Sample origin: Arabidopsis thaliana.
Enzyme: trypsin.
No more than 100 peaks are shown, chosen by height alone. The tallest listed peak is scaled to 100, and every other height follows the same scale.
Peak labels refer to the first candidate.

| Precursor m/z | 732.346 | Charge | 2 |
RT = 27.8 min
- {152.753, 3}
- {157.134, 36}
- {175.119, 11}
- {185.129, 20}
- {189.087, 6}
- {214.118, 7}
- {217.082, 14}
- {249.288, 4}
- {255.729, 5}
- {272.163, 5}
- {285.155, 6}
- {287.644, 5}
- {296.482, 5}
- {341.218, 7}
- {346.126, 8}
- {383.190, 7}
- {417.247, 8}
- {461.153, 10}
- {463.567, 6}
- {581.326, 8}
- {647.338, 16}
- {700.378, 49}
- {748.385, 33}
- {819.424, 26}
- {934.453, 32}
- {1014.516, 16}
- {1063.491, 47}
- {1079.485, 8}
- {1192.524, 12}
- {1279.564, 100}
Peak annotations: 175.119 [y1], 417.247 [y3], 647.338 [y5], 748.385 [y6], 819.424 [y7], 934.453 [y8], 1063.491 [y9], 1192.524 [y10], 1279.564 [y11], 185.129 [b2], 272.163 [b3], 383.190 [b4-H2O], 157.134 [a2], 189.087 [SE-CO internal], 217.082 [SE internal], 346.126 [SEE internal], 461.153 [SEED internal]
Ranking:
  AISEEDATTELER (confidence 0.99)
Mods: none | Molecular formula: C59H98N16O27 | Explained intensity: 75% | Backbone bonds with an ion: 9 of 12 | Precursor neutral mass: 1462.677 Da